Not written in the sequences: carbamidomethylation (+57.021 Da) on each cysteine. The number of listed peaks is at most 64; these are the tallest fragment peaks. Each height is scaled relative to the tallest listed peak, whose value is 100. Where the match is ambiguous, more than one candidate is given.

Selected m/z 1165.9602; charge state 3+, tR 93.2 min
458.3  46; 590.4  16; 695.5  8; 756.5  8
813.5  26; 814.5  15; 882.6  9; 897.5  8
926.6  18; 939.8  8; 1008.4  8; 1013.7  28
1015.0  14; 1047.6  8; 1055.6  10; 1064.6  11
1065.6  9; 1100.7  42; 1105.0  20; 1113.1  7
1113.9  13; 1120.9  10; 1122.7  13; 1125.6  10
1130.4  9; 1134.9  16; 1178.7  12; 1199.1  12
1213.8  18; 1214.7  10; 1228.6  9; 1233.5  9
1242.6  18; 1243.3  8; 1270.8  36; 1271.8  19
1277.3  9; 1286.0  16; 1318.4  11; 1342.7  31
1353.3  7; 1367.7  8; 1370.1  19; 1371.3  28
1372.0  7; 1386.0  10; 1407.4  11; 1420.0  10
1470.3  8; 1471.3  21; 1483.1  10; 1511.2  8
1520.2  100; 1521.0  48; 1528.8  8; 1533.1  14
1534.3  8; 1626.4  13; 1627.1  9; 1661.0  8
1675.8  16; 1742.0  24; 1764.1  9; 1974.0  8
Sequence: LKASLDRPFTSLESAFYSIVGLSSLGAQVPDVK
Chance of being right: 0.90
Other possibilities: none close
PTMs: none
Elemental formula: C159H255N39O49
Mass error: -2.1 ppm
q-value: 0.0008
Neutral mass: 3494.859 Da
Fragment ions:
ion	m/z
y4	458.3
y7	756.5
y8	813.5
y8 isotope	814.5
b16++	882.6
y9	926.6
y10	1013.7
y11	1100.7
b20++	1113.9
b22++	1199.1
y12	1213.8
y12 isotope	1214.7
b23++	1242.6
y13	1270.8
y13 isotope	1271.8
b24++	1286.0
b25++	1342.7
b28++	1470.3
y15	1483.1
b29++	1520.2
b14-NH3	1528.8
b32++	1675.8
b16	1764.1

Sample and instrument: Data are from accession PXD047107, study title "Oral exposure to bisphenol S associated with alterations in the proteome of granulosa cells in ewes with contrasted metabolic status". Sample: Ovis aries. Cleavage enzyme: trypsin. Instrument of acquisition: LTQ Orbitrap Velos. Fragment m/z values are accurate only to about 0.5.